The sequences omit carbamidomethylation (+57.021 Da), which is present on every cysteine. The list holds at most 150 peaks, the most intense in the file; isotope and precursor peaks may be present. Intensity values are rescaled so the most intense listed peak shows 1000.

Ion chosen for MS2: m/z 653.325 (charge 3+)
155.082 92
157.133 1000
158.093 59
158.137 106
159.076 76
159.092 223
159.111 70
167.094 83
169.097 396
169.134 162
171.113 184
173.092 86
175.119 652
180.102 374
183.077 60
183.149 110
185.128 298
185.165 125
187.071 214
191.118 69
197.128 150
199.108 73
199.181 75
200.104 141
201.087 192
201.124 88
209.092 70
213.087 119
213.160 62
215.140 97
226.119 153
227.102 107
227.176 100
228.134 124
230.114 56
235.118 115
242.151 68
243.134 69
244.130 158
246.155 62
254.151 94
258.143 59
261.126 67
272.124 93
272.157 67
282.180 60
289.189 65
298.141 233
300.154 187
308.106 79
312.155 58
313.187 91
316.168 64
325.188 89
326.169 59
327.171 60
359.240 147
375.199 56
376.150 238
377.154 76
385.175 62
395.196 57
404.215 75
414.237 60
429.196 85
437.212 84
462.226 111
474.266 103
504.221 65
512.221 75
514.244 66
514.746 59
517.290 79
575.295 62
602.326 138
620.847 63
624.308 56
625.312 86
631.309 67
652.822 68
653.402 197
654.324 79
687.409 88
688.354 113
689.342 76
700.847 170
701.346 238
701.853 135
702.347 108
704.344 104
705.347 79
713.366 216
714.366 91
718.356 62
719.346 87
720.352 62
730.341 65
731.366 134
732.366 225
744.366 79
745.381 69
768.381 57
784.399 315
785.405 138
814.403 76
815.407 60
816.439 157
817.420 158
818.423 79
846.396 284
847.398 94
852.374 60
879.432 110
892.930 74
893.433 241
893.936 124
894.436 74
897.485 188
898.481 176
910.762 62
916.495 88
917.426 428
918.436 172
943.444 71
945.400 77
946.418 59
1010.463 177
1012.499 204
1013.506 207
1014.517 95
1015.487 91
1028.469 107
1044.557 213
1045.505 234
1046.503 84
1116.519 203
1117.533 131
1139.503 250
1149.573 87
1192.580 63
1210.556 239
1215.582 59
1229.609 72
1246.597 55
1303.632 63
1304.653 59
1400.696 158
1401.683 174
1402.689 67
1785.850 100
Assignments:
mz,ion
175.119,y1+
246.155,y2+
359.240,y3+
474.266,y4+
602.326,y5+
731.366,y6+
846.396,y7+
917.426,y8+
1045.505,y9+
1116.519,y10+
1229.609,y11+
171.113,b2+
272.157,b3+
414.237,b5+
158.093,y1-NH3+
713.366,y6-H2O+
1028.469,y9-NH3+
514.244,y9-H2O++
254.151,b3-H2O+
325.188,b4-H2O+
1210.556,b12-NH3+
226.119,internal-TAA-H2O
244.130,internal-TAA
272.124,internal-AAE
300.154,internal-DIA
313.187,internal-LAQ
159.092,immonium W
514.746,y9-H2O++ 13C
714.366,y6-H2O+ 13C
847.398,y7+ 13C
918.436,y8+ 13C
1046.503,y9+ 13C
Top hit: GITAAEWLAQADEQDIAR
Match probability: 99%
Alternatives: none
PTMs: none
Elemental formula: C84H132N24O30
Bonds covered: 14 of 17
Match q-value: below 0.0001
Source protein: Ribosomal RNA small subunit methyltransferase H (rsmH, Q1LIL8)
Protein positions: 137-154
Taxon: Cupriavidus metallidurans
Observed mass: 1956.953 Da
Residues whose order the peaks leave open: G1-I2, E6-W7

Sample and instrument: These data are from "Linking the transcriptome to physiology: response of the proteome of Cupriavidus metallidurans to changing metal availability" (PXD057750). The sample was prepared from Cupriavidus metallidurans CH34. Recorded for this sample: medium: Tris-buffered mineral salt medium with sodium gluconate. Protein digestion was performed with trypsin. Spectra were recorded on Orbitrap Exploris 480 using HCD fragmentation.